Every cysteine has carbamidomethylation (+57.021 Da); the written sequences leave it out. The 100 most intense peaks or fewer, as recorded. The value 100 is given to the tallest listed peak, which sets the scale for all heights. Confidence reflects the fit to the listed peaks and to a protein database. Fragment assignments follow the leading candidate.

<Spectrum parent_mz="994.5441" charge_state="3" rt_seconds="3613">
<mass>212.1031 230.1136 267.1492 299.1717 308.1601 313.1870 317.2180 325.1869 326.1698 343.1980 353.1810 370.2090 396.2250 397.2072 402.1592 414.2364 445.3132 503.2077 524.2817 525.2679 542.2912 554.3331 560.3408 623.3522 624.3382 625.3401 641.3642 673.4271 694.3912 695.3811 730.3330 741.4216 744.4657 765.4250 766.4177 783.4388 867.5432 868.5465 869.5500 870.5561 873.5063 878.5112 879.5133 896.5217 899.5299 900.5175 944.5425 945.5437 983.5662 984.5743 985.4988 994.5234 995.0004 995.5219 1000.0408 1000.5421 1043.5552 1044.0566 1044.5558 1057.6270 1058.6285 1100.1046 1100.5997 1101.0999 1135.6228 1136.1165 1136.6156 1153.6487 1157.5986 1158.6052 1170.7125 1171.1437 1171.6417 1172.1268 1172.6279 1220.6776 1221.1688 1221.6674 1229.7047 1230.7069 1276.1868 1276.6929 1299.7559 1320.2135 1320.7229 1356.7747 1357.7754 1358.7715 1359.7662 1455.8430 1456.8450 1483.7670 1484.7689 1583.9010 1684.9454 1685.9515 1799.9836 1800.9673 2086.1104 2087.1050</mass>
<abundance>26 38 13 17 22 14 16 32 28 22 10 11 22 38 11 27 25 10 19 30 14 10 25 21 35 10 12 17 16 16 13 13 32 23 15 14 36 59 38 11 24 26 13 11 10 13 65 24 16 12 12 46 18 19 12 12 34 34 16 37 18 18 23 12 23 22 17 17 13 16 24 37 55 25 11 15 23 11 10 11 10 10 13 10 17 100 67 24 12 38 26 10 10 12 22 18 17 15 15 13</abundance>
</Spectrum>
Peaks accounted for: 317.22: y(3); 445.31: y(4); 560.34: y(5); 673.43: y(6); 744.47: y(7); 873.51: y(8); 944.54: y(9); 1057.63: y(10); 1170.71: y(11); 1299.76: y(12); 1356.77: y(13); 1455.84: y(14); 1583.90: y(15); 1684.95: y(16); 1799.98: y(17); 1000.04: y(19)^2; 2086.11: y(20); 1043.56: y(20)^2; 1100.10: y(21)^2; 1135.62: y(22)^2; 1171.14: y(23)^2; 1220.68: y(24)^2; 1320.21: y(26)^2; 230.11: b(2); 343.20: b(3); 414.24: b(4); 542.29: b(5); 641.36: b(6); 783.44: b(8); 896.52: b(9); 983.57: b(10); 1276.19: y(25)-17^2; 212.10: b(2)-18; 325.19: b(3)-18; 326.17: b(3)-17; 396.23: b(4)-18; 397.21: b(4)-17; 524.28: b(5)-18; 525.27: b(5)-17; 623.35: b(6)-18; 624.34: b(6)-17; 694.39: b(7)-18; 695.38: b(7)-17; 765.43: b(8)-18; 766.42: b(8)-17; 878.51: b(9)-18; 299.17: int(AQV); 313.19: int(IAQ); 370.21: int(AQVA); 625.34: b(6)-17+i; 879.51: b(9)-18+i; 945.54: y(9)+i; 984.57: b(10)+i; 1000.54: y(19)^2+i; 1044.06: y(20)^2+i; 1044.56: y(20)^2+2i; 1058.63: y(10)+i; 1100.60: y(21)^2+i; 1101.10: y(21)^2+2i; 1136.12: y(22)^2+i; 1136.62: y(22)^2+2i; 1171.64: y(23)^2+i; 1221.17: y(24)^2+i; 1221.67: y(24)^2+2i; 1276.69: y(25)-17^2+i; 1320.72: y(26)^2+i; 1357.78: y(13)+i; 1358.77: y(13)+2i; 1359.77: y(13)+3i; 1456.85: y(14)+i; 1685.95: y(16)+i; 2087.11: y(20)+i
Sequence: QTIAQVAAISAQDTQVGELIAEAIDKIGK, very strong
Mods: none
Error: +0.8 ppm
Intensity explained: 77%
Backbone bonds with an ion: 24 of 28
From protein: Chaperonin GroEL 1 (groEL1, Q0RRL9)
Protein's organism: Frankia alni
Observed mass: 2980.610 Da
Residues the ladder does not order: Q1-T2, A11-Q12, I27-K29

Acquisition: The sample is from Frankia alni ACN14a. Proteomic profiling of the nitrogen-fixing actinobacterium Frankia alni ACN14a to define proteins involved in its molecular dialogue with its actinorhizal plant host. Conditions of this sample: strain: ACN14a. Protease for the digest: trypsin. Recorded on Q Exactive.